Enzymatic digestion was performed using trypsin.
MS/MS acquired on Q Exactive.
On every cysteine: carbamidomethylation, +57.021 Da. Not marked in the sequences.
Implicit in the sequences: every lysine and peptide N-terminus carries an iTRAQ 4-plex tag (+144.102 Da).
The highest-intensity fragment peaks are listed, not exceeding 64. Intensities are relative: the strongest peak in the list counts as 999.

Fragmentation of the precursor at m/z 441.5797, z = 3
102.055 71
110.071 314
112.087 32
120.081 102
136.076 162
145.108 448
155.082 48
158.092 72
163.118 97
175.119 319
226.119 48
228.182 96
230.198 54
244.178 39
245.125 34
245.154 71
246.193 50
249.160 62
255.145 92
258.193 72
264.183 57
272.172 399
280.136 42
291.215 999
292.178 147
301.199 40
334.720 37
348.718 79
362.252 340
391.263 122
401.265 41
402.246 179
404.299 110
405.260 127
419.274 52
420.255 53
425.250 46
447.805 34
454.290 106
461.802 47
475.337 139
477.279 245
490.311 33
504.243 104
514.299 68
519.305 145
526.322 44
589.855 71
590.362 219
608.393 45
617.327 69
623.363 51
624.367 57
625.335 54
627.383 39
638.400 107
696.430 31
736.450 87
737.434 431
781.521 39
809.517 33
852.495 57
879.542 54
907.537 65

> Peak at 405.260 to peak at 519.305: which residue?
The difference is 114.045, which corresponds to asparagine (N), residue mass 114.043.

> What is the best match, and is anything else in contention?
FLNAENAQK [0.98]

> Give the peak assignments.
291.215 (y(1) +K), 419.274 (y(2) +Q), 490.311 (y(3) +A), 292.178 (b(1) +F), 405.260 (b(2) +L), 519.305 (b(3) +N), 401.265 (y(2)-H2O), 402.246 (y(2)-NH3), 264.183 (a(1)), 102.055 (immonium E), 120.081 (immonium F), 145.108 (intact tag)